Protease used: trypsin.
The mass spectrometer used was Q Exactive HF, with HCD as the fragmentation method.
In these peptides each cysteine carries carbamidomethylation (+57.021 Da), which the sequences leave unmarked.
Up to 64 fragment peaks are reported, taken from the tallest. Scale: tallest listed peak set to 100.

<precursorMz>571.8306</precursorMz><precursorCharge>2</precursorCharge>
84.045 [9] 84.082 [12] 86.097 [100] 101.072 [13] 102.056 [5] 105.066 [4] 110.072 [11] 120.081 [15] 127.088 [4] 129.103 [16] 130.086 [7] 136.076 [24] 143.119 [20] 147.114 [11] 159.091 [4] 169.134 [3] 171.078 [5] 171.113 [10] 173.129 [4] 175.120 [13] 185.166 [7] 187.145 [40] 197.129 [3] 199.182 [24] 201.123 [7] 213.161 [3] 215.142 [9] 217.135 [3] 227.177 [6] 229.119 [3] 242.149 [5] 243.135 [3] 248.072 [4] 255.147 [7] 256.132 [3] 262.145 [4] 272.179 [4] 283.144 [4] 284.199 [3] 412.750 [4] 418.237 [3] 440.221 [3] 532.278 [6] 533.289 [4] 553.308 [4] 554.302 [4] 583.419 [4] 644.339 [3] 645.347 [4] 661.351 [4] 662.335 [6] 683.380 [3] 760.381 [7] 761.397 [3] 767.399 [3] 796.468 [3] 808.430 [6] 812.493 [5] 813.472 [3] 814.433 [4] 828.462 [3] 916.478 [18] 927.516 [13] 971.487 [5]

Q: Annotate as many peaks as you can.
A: y(1) = 147.114 | y(2) = 262.145 | y(3) = 418.237 | y(4) = 532.278 | y(5) = 645.347 | y(6) = 760.381 | y(8) = 916.478 | b(2) = 227.177 | b(3) = 284.199 | y(1)-18 = 129.103 | y(1)-17 = 130.086 | a(2) = 199.182 | K-17 immonium = 84.082 | L/I immonium = 86.097

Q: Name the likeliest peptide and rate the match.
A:
1. IIGVDINK(fo)DK | very likely